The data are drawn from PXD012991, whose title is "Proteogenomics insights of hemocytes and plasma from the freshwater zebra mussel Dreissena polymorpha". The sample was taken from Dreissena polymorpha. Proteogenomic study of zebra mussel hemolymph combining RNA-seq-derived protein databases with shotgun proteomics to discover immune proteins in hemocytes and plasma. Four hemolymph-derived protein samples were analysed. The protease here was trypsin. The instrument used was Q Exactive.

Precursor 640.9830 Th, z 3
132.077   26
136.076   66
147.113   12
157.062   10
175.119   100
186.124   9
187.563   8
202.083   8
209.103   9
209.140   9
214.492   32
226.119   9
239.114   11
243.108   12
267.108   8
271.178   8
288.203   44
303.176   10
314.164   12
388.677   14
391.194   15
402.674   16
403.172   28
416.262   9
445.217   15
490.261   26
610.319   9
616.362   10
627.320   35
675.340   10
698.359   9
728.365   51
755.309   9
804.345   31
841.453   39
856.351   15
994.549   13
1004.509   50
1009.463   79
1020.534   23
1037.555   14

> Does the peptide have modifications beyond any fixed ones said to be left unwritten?
No reportable modification.

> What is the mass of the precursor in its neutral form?
Take the m/z, subtract 1.00728, multiply what remains by 3, and you get 1919.927 Da.

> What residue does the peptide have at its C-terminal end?
Arginine, i.e. R.

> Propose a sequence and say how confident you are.
SNQHEAHLYLTHVTDR
P(correct): 99%

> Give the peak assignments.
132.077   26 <?>
136.076   66 <immonium Y>
147.113   12 <?>
157.062   10 <?>
175.119   100 <y1+>
186.124   9 <?>
187.563   8 <?>
202.083   8 <b2+>
209.103   9 <AH internal>
209.140   9 <?>
214.492   32 <?>
226.119   9 <?>
239.114   11 <TH internal>
243.108   12 <NQ internal>
267.108   8 <HE internal>
271.178   8 <?>
288.203   44 <?>
303.176   10 <?>
314.164   12 <y5++>
388.677   14 <?>
391.194   15 <y3+>
402.674   16 <b7++>
403.172   28 <?>
416.262   9 <?>
445.217   15 <?>
490.261   26 <y4+>
610.319   9 <?>
616.362   10 <?>
627.320   35 <y5+>
675.340   10 <?>
698.359   9 <?>
728.365   51 <y6+>
755.309   9 <?>
804.345   31 <b7+>
841.453   39 <y7+>
856.351   15 <?>
994.549   13 <?>
1004.509   50 <y8+>
1009.463   79 <?>
1020.534   23 <?>
1037.555   14 <?>

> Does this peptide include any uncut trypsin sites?
No.

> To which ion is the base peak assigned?
m/z: 175.119 | Ion: y1+ | Description: the last residue (R), charge 1+

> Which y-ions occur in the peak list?
y1, y3, y4, y5, y6, y7 and y8.